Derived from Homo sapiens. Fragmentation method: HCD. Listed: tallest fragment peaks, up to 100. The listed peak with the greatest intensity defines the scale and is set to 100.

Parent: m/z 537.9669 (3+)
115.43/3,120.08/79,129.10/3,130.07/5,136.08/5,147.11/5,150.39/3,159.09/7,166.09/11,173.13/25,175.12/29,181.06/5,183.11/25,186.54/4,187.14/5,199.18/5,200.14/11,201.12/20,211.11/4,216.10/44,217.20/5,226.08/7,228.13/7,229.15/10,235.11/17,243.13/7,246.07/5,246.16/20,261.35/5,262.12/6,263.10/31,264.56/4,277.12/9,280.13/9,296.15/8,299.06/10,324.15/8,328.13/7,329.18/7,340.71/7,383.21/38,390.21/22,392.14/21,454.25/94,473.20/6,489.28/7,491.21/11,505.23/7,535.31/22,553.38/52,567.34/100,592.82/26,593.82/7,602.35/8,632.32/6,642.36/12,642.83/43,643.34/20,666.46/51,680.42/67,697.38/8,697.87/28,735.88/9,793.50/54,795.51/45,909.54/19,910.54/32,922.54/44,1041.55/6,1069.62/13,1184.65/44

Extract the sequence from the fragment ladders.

At charge 3+, a precursor m/z of 537.9669 gives a neutral mass of 1610.879 Da.

y series | from C-terminus | start H2O + H+ (19.018):
y1 175.12: +156.10 = R
y2 246.16: +71.04 = A
y3 383.21: +137.05 = H
y4 454.25: +71.04 = A
y5 567.34: +113.09 = L/I
y6 680.42: +113.08 = L/I
y7 793.50: +113.08 = L/I
y8 922.54: +129.04 = E
y9 1069.62: +147.08 = F
y10 1184.65: +115.03 = D
From the final y ion to the full peptide (MH+): 427.24 = an unassigned stretch

b series | from N-terminus | start H+ (1.007):
b2 201.12: +200.11 = a gap that could be L/I + S, or T + V
b3 329.18: +128.06 = Q

From b 329.18, y 1184.65 and the neutral mass: 99.06 = V

So far the sequence reads [200.11]QVDFELLLAHAR, with masses in place of the unread parts. L = Leu or Ile.

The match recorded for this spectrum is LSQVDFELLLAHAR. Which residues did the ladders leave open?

The gap of 200.11 is LS, calculated 200.116.
The peptide's calculated mass is 1610.878 Da.

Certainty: 0.99
Fragment assignments: y5 at 567.34, y4 at 454.25, immonium F at 120.08, y6 at 680.42, y7 at 793.50, y10 at 1184.65, internal SQ at 216.10, y8 at 922.54, y3 at 383.21, internal DF at 263.10, y1 at 175.12, y12-NH3²⁺ at 697.87, y10²⁺ at 592.82, b2-H2O at 183.11, a2 at 173.13, y9²⁺ at 535.31, y2 at 246.16, b2 at 201.12, internal DF-CO at 235.11, y9 at 1069.62, y11²⁺ at 642.36, internal QV-CO at 200.14, internal VDFE at 491.21, internal FE at 277.12, y12-H2O²⁺ at 697.38, internal QV at 228.13, b3 at 329.18, internal EL at 243.13, y6²⁺ at 340.71, internal DFEL at 505.23